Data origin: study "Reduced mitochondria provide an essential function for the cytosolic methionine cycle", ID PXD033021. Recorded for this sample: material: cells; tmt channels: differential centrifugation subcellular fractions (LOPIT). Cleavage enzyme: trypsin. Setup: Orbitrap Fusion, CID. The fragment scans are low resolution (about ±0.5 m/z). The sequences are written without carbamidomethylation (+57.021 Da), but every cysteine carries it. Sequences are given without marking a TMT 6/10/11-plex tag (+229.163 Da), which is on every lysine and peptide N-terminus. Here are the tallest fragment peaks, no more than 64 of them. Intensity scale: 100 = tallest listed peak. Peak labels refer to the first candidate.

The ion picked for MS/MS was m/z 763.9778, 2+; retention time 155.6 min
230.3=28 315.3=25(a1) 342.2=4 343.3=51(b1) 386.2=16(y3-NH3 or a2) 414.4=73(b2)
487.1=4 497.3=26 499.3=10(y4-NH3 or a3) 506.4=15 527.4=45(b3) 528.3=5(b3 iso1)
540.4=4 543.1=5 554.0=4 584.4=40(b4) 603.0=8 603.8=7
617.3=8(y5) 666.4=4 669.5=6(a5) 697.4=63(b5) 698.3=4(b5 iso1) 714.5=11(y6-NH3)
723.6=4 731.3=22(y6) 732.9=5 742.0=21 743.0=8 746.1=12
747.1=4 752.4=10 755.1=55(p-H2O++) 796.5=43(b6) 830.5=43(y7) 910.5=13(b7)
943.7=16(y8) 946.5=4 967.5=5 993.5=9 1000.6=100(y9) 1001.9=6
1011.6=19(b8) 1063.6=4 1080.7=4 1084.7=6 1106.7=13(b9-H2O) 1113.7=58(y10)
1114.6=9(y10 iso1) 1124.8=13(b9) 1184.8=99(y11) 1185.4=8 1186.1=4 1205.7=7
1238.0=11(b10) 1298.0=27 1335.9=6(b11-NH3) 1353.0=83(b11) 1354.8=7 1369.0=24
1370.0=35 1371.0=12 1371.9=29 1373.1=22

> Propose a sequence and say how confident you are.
{"LALGIVNTLLDR": "high, 99%"}

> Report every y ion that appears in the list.
y5, y6, y7, y8, y9, y10 and y11.

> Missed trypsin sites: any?
No.

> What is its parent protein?
VPS13-like middle region domain-containing protein (PAPYR_8520, A0ABQ8UDX8), residues 1267 to 1278.